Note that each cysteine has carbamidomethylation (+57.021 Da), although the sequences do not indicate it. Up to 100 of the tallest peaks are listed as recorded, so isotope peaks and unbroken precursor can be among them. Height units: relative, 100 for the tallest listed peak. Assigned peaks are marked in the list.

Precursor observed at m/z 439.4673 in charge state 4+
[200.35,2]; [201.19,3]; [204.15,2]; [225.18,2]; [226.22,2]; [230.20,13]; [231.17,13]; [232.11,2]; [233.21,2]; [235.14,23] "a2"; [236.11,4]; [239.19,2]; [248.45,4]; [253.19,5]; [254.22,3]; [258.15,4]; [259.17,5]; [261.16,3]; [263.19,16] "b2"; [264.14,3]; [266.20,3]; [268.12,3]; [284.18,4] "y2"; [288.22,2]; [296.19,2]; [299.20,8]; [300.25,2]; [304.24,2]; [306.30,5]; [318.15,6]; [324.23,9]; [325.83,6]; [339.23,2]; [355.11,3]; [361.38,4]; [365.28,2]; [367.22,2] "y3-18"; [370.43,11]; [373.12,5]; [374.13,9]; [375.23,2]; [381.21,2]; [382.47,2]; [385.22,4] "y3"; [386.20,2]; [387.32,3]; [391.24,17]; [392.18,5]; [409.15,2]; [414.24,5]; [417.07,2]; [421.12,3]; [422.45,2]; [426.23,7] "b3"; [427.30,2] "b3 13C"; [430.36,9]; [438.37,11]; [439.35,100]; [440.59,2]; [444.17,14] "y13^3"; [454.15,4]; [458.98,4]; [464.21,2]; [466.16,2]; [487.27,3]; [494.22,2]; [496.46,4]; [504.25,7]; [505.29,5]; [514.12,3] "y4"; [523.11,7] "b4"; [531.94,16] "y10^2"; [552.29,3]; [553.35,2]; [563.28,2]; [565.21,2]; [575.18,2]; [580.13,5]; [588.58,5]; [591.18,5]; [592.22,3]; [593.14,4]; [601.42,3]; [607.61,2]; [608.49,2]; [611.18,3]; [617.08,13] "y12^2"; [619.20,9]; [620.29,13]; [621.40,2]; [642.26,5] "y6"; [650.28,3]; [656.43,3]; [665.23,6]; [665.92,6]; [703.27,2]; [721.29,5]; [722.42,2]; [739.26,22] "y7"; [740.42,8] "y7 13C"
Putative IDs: {"VYYPGLADHPGAETHK": 0.99}
Modifications: none | Formula: C80H115N21O24 | Monoisotopic mass: 1753.8424 Da | Error: -1.3 ppm | Explained intensity: 24% | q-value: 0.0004 | Source protein: Cystathionine beta-lyase MetC (metC, O31632) | Residues: 277-292 | Species: Bacillus subtilis | Observed mass: 1753.840 Da | Order not shown by the fragments: V1-Y2, G5-L6, A7-H9, G11-A12, H15-K16

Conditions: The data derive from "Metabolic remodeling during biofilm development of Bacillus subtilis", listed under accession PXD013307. Sample species: Bacillus subtilis subsp. subtilis NCIB 3610 = ATCC 6051 = DSM 10. Sample details: strain: NCIB 3610; material: pellicle biofilm cells; time: 28 h. Proteolytic enzyme: trypsin. Method used for fragmentation: HCD. Fragment tolerance: 0.5 m/z.